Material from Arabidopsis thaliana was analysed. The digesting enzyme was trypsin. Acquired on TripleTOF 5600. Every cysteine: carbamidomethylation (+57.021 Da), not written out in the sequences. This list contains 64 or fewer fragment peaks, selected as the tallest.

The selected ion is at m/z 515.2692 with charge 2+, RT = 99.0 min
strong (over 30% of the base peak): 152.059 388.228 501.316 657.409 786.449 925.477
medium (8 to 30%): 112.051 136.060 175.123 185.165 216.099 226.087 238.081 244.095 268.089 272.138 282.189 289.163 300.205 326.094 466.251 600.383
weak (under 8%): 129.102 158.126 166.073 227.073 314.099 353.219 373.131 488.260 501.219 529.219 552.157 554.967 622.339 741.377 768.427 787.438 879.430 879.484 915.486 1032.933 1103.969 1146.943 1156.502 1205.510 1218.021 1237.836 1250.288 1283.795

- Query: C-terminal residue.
  R = arginine.

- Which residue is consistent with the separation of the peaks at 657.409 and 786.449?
  Gap 129.040: glutamate (E), residue mass 129.043.

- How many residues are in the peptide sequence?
  It contains 9 residues.

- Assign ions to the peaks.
  289.163 -> y2; 388.228 -> y3; 501.316 -> y4; 600.383 -> y5; 657.409 -> y6; 786.449 -> y7; 915.486 -> y8; 244.095 -> b2; 373.131 -> b3; 529.219 -> b5; 741.377 -> b7; 272.138 -> y2-NH3; 768.427 -> y7-H2O; 216.099 -> a2

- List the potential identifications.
  NEEGVIVNR
Conf.: high

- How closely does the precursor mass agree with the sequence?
  Theory gives m/z 515.2698; the error is then -1.2 ppm.

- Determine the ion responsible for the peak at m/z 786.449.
  Peak at m/z 786.449, assigned y7: the last 7 residues (EGVIVNR), charge 1+.

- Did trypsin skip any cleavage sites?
  None present.

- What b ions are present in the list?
  b2, b3, b5 and b7.